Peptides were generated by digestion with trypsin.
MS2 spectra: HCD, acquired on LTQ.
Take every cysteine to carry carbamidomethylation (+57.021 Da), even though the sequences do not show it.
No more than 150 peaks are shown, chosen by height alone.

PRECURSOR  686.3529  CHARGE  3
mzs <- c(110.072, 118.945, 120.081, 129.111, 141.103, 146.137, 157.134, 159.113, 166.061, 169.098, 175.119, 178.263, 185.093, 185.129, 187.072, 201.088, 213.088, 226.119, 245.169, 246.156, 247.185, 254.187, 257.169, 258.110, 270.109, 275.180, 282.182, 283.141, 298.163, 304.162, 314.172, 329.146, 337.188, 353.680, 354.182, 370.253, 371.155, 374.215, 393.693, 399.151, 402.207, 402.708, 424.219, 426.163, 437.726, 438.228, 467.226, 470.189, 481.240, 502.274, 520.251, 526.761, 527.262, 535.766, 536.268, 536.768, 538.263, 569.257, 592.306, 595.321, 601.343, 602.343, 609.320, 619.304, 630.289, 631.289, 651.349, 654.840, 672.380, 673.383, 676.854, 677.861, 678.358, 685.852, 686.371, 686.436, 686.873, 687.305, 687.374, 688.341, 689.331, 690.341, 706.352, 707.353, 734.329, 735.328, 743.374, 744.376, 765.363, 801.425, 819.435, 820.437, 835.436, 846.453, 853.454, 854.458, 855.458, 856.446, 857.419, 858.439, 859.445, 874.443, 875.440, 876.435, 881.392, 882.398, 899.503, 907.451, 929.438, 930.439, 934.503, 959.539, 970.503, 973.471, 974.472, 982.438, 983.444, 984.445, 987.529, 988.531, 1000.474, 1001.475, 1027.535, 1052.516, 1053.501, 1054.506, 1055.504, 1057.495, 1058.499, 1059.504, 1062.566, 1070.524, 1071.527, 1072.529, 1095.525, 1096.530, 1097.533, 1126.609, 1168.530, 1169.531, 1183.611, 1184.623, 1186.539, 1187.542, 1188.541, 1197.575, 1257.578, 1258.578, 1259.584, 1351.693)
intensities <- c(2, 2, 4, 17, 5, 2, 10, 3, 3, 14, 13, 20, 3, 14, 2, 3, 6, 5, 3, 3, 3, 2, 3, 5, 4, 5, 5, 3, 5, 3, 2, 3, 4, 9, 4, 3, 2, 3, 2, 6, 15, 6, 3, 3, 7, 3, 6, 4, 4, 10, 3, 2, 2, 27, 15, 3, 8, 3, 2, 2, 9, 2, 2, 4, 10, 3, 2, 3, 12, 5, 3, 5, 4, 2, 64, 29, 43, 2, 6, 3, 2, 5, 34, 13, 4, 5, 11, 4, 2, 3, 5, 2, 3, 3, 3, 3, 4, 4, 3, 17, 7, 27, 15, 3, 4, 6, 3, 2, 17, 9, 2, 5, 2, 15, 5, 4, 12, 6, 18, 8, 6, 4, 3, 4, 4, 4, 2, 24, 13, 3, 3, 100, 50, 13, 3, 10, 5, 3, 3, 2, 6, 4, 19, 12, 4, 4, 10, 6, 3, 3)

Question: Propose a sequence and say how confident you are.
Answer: PAPASGPQPAIPDGEAVQQAR (very high)

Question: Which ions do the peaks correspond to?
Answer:
mz,ion
1070.524,y10
1071.527,y10 M+1
706.352,b8
535.766,y10^2+
874.443,b10
987.529,b11
858.439,y8
875.440,b10 M+1
536.268,y10^2+ M+1
973.471,y9
185.129,internal AI
169.098,b2
175.119,y1
707.353,b8 M+1
1072.529,y10 M+2
672.380,y6
157.134,internal AI-CO
502.274,y4
601.343,y5
538.263,internal PASGPQ
988.531,b11 M+1
859.445,y8 M+1
399.151,internal PDGE
213.088,internal PD
1183.611,y11
974.472,y9 M+1
673.383,y6 M+1
258.110,internal GEA
141.103,a2
226.119,internal PQ
282.182,internal PAI
959.539,a11
481.240,b6
678.358,a8
1184.623,y11 M+1
1053.501,y10-NH3
1052.516,y10-H2O
337.188,b4
470.189,internal PDGEA
1054.506,y10-NH3 M+1
270.109,internal PDG
536.768,y10^2+ M+2
846.453,a10
424.219,b5
374.215,y3
185.093,internal PD-CO
876.435,b10 M+2
857.419,b10-NH3
801.425,y7
688.341,b8-H2O
283.141,internal GPQ
246.156,y2
201.088,internal EA
1351.693,y13
569.257,internal PDGEAV
526.761,y10-H2O^2+
527.262,y10-H2O^2+ M+1
1055.504,y10-NH3 M+2
187.072,internal GE
592.306,y11^2+
970.503,b11-NH3
602.343,y5 M+1
689.331,b8-NH3

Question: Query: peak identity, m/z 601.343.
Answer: m/z 601.343 is y5: the last 5 residues (VQQAR), charge 1+.

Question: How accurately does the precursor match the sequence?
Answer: The error is +1.5 ppm, given a calculated m/z of 686.3519.

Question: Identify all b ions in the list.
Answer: b2, b4, b5, b6, b8, b10 and b11.